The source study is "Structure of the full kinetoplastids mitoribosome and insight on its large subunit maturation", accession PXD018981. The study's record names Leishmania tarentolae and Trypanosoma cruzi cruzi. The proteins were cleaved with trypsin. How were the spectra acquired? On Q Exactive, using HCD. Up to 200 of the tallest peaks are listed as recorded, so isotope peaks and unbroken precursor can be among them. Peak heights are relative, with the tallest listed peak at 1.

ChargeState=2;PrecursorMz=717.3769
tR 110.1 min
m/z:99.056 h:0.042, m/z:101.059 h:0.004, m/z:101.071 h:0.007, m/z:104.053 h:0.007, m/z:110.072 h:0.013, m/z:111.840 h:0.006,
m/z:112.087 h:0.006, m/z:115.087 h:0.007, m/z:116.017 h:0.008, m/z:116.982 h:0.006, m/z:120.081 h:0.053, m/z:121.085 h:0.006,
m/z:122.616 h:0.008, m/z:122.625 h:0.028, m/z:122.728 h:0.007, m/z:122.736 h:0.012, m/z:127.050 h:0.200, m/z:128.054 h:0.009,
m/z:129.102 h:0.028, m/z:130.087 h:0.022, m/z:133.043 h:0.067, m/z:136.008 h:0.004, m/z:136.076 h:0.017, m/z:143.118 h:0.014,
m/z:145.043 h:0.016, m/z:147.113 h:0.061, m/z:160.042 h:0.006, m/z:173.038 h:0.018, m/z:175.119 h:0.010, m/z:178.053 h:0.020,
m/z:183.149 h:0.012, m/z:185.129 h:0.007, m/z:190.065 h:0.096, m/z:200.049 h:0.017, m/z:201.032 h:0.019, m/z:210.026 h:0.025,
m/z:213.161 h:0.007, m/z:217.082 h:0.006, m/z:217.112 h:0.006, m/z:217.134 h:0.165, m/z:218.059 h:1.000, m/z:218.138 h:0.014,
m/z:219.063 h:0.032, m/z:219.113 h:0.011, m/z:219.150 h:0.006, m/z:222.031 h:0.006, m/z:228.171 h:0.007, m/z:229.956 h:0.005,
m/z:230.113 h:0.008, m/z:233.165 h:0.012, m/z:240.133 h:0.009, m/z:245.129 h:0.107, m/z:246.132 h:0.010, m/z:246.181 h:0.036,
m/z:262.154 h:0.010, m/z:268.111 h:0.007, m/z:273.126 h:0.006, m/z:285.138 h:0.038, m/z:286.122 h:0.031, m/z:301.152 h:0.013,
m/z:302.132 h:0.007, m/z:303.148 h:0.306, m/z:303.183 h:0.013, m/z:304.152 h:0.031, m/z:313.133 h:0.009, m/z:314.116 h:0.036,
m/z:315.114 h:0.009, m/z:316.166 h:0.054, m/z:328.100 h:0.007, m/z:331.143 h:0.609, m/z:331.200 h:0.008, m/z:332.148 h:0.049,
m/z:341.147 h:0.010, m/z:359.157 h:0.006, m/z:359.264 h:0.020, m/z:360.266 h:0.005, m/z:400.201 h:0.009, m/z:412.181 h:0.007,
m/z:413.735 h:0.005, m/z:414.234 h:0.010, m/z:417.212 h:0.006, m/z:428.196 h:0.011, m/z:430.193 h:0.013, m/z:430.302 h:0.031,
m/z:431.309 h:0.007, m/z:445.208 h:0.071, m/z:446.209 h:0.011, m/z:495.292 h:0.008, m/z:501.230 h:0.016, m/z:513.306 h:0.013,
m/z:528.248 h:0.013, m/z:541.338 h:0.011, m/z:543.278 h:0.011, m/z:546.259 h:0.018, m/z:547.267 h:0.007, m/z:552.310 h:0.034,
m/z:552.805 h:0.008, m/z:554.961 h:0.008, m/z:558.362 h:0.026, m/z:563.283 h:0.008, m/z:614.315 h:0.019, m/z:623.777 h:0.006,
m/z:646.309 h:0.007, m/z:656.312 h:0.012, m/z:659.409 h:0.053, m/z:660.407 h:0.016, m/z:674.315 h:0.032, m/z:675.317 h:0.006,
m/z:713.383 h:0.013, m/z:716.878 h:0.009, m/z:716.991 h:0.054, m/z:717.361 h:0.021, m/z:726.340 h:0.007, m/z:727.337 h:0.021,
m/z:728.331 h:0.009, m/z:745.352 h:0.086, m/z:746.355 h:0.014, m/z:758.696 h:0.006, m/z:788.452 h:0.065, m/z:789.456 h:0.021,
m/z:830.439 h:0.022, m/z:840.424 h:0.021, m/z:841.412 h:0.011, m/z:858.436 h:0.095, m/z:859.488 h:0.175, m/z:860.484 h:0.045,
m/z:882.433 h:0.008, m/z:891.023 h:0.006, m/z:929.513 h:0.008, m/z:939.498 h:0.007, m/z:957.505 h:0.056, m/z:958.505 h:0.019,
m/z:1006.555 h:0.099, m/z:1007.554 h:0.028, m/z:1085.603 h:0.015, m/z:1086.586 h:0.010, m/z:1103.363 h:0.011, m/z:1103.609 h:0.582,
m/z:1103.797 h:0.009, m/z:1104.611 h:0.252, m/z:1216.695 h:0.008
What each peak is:
147.113	y1
246.181	y2
359.264	y3
430.302	y4
558.362	y5
659.409	y6
788.452	y7
859.488	y8
1006.555	y9
1103.609	y10
552.310	y10++
1216.695	y11
218.059	b2
331.143	b3
428.196	b4
129.102	y1-H2O
130.087	y1-NH3
228.171	y2-H2O
541.338	y5-NH3
1085.603	y10-H2O
1086.586	y10-NH3
200.049	b2-H2O
313.133	b3-H2O
133.043	a1
190.065	a2
303.148	a3
400.201	a4
185.129	internal-AL
213.161	internal-LV
217.134	internal-PF-CO
219.113	internal-FA
230.113	internal-TQ
245.129	internal-PF
301.152	internal-TQA
302.132	internal-AET
316.166	internal-PFA
341.147	internal-ETQ-H2O
359.157	internal-ETQ
414.234	internal-TQAL
430.193	internal-AETQ
445.208	internal-PFAE
546.259	internal-PFAET
674.315	internal-PFAETQ
101.071	Imm-Q
120.081	Imm-F
121.085	Imm-F isotope
218.138	internal-PF-CO isotope
219.063	b2 isotope
246.132	internal-PF isotope
304.152	a3 isotope
332.148	b3 isotope
360.266	y3 isotope
431.309	y4 isotope
446.209	internal-PFAE isotope
547.267	internal-PFAET isotope
660.407	y6 isotope
675.317	internal-PFAETQ isotope
789.456	y7 isotope
860.484	y8 isotope
1007.554	y9 isotope
1104.611	y10 isotope
Assignment: C[+57.0215]GIPFAETQALVK, 99%
Modified residues: carbamidomethylation on C1 | Calculated mass: 1432.7384 Da | Precursor mass error: +0.6 ppm | Explained intensity: 76% | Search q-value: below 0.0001 | From protein: Uncharacterized protein (LtaPh_3652000, A0A640L1E4) | Protein positions: 82-94 | Measured neutral mass: 1432.739 Da